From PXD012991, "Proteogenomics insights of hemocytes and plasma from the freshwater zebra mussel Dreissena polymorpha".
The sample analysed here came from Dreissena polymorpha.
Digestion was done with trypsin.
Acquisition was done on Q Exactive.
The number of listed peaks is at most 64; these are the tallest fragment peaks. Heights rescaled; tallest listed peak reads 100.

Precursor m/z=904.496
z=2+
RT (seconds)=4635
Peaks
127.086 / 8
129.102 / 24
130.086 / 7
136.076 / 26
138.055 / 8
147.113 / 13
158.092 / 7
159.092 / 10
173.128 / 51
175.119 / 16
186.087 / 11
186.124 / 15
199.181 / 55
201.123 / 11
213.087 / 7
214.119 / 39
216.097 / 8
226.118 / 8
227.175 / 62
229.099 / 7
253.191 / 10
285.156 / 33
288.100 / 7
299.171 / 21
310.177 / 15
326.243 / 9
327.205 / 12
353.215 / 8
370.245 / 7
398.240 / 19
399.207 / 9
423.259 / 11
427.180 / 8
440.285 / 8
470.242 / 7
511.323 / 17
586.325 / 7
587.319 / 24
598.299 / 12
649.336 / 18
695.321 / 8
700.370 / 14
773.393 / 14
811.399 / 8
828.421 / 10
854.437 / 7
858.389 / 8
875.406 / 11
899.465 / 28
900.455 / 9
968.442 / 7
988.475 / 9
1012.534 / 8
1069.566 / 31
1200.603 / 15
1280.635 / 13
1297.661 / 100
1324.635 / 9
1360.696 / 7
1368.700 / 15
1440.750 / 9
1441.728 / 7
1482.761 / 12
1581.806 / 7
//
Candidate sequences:
1) LIVNAPMGLAQNYLYK, 0.99
Modified residues: none
Elemental formula: C84H134N20O22S
Explained intensity: 69%
Bonds covered: 14 of 15
From protein: RRM domain-containing protein (DPMN_064743, A0A9D4CCS4)
Protein positions: 304-319
Neutral mass: 1806.977 Da
Ions assigned: y(11)+ 1297.661 | b(2)+ 227.175 | a(2)+ 199.181 | int(VN) 214.119 | int(VNA) 285.156 | y(9)+ 1069.566 | y(7)+ 899.465 | imm(Y) 136.076 | y(1)-H2O+ 129.102 | int(IVNA) 398.240 | y(11)++ 649.336 | b(5)+ 511.323 | y(2)+ 310.177 | y(12)+ 1368.700 | y(10)+ 1200.603 | int(VN-CO) 186.124 | y(5)+ 700.370 | y(1)+ 147.113 | y(11)-NH3+ 1280.635 | int(IVN) 327.205 | y(13)+ 1482.761 | int(PMGLAQ) 598.299 | y(3)+ 423.259 | int(NA) 186.087 | y(6)+ 828.421 | int(PMGL) 399.207 | b(3)+ 326.243 | y(6)-NH3+ 811.399 | y(8)+ 1012.534 | b(4)+ 440.285 | int(NA-CO) 158.092 | y(1)-NH3+ 130.086 | y(14)+ 1581.806 | int(PM) 229.099 | int(PMGLA) 470.242 | y(4)+ 586.325